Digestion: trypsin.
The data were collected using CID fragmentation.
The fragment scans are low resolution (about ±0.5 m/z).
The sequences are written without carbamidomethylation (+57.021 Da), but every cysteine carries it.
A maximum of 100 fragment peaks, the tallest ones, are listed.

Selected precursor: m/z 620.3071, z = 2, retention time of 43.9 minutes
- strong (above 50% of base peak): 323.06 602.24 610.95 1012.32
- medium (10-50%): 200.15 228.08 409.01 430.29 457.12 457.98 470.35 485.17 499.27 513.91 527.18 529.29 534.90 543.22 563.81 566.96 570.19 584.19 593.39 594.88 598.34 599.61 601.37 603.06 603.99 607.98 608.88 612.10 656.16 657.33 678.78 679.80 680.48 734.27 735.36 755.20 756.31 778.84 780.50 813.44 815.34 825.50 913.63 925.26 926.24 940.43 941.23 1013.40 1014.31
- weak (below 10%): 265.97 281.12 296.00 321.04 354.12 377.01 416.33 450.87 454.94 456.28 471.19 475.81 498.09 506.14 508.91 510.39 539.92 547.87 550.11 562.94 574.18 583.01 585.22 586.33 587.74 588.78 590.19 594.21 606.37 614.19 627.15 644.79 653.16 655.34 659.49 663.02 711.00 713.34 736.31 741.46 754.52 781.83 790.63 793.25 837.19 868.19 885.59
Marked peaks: 527.18 = y4, 656.16 = y5, 755.20 = y6, 925.26 = y8, 1012.32 = y9, 228.08 = b2, 485.17 = b5, 584.19 = b6, 713.34 = b7, 354.12 = b4-H2O, 610.95 = precursor-H2O++, 585.22 = b6 isotope, 657.33 = y5 isotope, 1013.40 = y9 isotope
Peptide call: NISGLVECYGK (secure, 99%)
Formula: C53H86N14O18S | Matched intensity: 28% | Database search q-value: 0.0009 | Neutral mass: 1238.600 Da | Residues the ladder does not order: N1-I2, G4-L5, C8-K11